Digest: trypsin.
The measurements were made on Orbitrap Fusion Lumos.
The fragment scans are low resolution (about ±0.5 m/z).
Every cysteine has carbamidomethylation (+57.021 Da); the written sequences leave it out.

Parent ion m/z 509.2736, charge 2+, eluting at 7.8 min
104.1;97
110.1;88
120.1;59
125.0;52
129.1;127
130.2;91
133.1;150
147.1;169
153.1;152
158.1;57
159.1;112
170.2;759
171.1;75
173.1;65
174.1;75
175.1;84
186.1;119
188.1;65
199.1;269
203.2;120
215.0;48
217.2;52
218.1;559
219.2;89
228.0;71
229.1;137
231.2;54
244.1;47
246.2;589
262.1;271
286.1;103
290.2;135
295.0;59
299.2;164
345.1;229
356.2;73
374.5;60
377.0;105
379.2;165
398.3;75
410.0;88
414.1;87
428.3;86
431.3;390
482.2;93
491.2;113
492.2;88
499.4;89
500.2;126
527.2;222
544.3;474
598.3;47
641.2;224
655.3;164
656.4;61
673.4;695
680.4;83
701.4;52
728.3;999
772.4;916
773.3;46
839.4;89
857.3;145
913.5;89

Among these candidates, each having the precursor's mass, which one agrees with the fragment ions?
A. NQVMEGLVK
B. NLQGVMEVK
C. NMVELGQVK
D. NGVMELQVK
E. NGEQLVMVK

Answer C: NMVELGQVK. Matches among the b and y ions: 3 for A, 5 for B, 8 for C, 5 for D and 6 for E.

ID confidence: confident
Identified fragments:
imm. M: 104.1
y1-H2O: 129.1
y1: 147.1
a2: 218.1
b2-H2O: 228.0
b2-NH3: 229.1
y2: 246.2
b3: 345.1
y3-H2O: 356.2
y4: 431.3
precursor-H2O²⁺: 500.2
y5: 544.3
y6-H2O: 655.3
y6: 673.4
y7: 772.4
y7+i: 773.3